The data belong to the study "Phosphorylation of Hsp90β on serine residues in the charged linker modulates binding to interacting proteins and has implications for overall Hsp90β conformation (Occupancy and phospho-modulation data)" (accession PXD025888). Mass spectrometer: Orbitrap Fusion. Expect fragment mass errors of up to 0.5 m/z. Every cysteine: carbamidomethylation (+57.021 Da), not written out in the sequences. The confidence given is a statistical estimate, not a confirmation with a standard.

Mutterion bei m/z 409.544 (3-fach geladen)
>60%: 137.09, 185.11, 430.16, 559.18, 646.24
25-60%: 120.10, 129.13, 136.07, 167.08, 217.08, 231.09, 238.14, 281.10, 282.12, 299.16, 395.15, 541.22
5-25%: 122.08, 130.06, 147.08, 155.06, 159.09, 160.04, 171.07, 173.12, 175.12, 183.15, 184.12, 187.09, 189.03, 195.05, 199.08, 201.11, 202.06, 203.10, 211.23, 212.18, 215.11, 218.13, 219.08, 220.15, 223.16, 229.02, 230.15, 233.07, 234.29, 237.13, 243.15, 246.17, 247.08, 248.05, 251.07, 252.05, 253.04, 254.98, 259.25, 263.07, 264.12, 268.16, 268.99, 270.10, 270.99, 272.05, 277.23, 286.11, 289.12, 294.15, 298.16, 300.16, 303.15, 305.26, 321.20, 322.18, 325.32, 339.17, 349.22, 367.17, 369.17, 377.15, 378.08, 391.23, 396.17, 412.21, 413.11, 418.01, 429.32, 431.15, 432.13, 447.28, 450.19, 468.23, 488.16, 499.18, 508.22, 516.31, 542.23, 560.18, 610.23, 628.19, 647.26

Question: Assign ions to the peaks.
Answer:
  185.11 y1
  299.16 y2
  430.16 y3
  559.18 y4
  646.24 y5
  238.14 b2
  339.17 b3
  468.23 b4
  167.08 y1-H2O
  321.20 b3-H2O
  450.19 b4-H2O
  282.12 b5-H2O(2+) or y2-NH3
  431.15 y3 13C
  560.18 y4 13C
  647.26 y5 13C

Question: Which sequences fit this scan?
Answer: TK[Label:13C(6)15N(2)]TEISEMNR[Label:13C(6)15N(4)]
Estimated probability: 0.99

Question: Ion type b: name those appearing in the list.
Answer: b2, b3 and b4.

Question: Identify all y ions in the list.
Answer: y1, y2, y3, y4 and y5.